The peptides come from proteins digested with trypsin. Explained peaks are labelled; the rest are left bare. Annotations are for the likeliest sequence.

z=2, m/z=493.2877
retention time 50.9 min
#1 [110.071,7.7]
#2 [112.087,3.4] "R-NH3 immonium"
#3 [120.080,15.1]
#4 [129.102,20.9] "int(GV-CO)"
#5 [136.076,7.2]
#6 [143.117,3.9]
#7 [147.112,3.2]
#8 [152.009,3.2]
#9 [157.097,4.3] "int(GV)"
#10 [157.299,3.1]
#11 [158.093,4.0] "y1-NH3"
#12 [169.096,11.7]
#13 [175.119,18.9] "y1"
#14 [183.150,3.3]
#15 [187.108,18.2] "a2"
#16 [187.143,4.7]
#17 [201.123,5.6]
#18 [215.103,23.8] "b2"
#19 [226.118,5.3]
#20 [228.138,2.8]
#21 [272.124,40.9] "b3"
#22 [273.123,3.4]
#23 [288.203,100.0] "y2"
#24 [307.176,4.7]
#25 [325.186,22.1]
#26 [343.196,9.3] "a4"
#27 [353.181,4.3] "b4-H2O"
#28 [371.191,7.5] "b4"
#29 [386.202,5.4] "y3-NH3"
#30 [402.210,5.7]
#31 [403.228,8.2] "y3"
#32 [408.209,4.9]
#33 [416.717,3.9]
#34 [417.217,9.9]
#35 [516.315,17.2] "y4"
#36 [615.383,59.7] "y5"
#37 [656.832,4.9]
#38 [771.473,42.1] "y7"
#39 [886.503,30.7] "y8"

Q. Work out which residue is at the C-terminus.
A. R, that is, arginine.

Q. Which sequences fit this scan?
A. VDGVVIDLR (99%)